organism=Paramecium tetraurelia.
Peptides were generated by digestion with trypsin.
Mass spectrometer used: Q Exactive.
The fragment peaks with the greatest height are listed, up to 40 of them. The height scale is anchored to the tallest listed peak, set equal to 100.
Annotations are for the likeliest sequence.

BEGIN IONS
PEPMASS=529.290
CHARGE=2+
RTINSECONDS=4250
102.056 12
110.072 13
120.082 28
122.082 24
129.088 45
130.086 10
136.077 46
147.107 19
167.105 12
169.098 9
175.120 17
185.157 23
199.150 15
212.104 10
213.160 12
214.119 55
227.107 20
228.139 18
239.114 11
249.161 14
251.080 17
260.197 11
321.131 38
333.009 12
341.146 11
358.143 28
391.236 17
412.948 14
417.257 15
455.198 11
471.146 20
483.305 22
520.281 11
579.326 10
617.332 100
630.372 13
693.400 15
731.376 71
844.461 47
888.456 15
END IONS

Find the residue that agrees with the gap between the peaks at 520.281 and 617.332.
The gap equals 97.051 and corresponds to proline (P), which has a residue mass of 97.053.

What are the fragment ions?
260.197 y2+ +LK; 391.236 y3+ +M; 520.281 y4+ +E; 617.332 y5+ +P; 731.376 y6+ +N; 844.461 y7+ +I; 214.119 b3+ +GGV; 130.086 y1-NH3+; 341.146 int(NPE); 358.143 int(PEM); 102.056 E immonium

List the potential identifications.
GGVINPEMLK
Probability correct: 99%

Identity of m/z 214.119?
The peak at m/z 214.119 belongs to b3+, i.e. the first 3 residues (GGV), charge 1+.

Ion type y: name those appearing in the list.
y2, y3, y4, y5, y6 and y7.

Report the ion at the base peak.
The peak at m/z 617.332 is the ion y5+, which here means the last 5 residues (PEMLK), charge 1+.

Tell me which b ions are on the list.
b3.